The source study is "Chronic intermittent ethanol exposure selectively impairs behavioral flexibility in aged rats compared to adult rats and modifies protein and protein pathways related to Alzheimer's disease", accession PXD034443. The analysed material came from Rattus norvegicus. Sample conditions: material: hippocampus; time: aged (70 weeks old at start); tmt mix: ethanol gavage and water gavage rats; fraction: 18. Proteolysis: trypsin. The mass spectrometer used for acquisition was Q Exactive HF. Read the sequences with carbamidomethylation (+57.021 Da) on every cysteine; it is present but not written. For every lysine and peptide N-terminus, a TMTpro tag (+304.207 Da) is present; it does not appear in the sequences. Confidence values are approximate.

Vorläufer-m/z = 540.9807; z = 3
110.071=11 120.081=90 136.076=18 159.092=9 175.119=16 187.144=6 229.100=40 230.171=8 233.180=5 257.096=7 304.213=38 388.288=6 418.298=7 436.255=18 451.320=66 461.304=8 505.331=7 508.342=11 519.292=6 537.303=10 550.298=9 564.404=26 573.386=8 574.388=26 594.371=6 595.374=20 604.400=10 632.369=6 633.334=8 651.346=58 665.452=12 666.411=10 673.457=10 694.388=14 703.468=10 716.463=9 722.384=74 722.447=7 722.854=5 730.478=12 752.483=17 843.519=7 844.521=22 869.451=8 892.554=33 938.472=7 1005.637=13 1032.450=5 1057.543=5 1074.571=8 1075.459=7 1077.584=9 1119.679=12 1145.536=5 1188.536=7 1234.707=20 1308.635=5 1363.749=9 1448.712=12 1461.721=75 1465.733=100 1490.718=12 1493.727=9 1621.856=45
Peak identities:
451.320	y1 +K
564.404	y2 +L
665.452	y3 +T
752.483	y4 +S
436.255	b1 +M
537.303	b2 +T
651.346	b3 +N
722.384	b4 +A
869.451	b5 +F
519.292	b2-H2O
633.334	b3-H2O
938.472	b6-H2O
694.388	a4
120.081	immonium F
Peptide candidates:
1. MTNAFSTLK [0.99]
Mods: only the fixed ones | Elemental formula: C60[13C]14H123N13[15N]4O20S | Calculated monoisotopic mass: 1619.9202 Da | Precursor mass error: +0.0 ppm | Matched intensity: 35% | Cleavages seen: 8 of 8 | Observed mass: 1619.920 Da